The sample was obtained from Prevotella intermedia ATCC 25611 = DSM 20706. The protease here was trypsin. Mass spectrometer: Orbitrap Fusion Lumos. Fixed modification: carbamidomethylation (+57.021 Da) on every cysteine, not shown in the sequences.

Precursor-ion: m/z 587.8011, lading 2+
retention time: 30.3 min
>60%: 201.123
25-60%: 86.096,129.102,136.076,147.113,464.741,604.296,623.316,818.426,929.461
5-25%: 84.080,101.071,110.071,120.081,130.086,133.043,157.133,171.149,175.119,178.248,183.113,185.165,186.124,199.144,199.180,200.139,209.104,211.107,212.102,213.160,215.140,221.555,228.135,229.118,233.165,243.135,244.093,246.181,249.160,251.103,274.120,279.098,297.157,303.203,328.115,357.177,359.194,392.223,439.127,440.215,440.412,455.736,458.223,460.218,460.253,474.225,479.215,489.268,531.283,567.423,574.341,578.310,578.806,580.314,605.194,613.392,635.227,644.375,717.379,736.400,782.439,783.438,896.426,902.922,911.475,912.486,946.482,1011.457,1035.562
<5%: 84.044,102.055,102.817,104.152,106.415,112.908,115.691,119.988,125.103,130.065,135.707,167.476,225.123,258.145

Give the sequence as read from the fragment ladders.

The precursor appears at m/z 587.8011 with charge 2+; its neutral mass is 1173.588 Da.

y ions, from the C-terminus, starting at water plus a proton (19.018):
y1 147.113: +128.095 = K
y2 246.181: +99.068 = V
y3 303.203: +57.022 = G
y(n) 489.268: +186.065 = possibly W, or A + D, or E + G
y(n) 604.296: +115.028 = D
y(n) 717.379: +113.083 = L/I
y(n) 818.426: +101.047 = T
y(n) 946.482: +128.056 = Q
The gap from the last y ion to the whole peptide (MH+) is 228.11, which corresponds to possibly D + L/I, or E + V, or M + P

Series: b; read from: N-terminus; start: a proton (1.007):
b2 229.118: +228.111 = possibly D + L/I, or E + V, or M + P
b3 357.177: +128.059 = Q
b4 458.223: +101.046 = T

Reading, N- to C-terminus: [228.111 Da]QTLD[186.065 Da]GVK (unresolved stretches are given as masses). L is written for L/I.

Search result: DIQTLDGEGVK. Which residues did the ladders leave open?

228.111 Da is DI, whose residues add up to 228.111.
186.065 Da is GE, whose residues add up to 186.064.
Calculated mass 1173.588 Da; observed 1173.588 Da.

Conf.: high
What each peak is: {"Imm-E-H2O": 84.044, "Imm-K-NH3": 84.080, "Imm-L/I": 86.096, "Imm-Q": 101.071, "Imm-E": 102.055, "y1-H2O+": 129.102, "y1-NH3+": 130.086, "y1+": 147.113, "a2+": 201.123, "b2-H2O+": 211.107, "internal TL": 215.140, "b2+": 229.118, "internal GEG": 244.093, "y2+": 246.181, "y3+": 303.203, "b3+": 357.177, "y7++": 359.194, "b4-H2O+": 440.215, "b4+": 458.223, "y9-H2O++": 464.741, "y5+": 489.268, "y6+": 604.296, "y7+": 717.379, "y8+": 818.426, "y9-NH3+": 929.461, "y9+": 946.482, "b10-NH3+": 1011.457}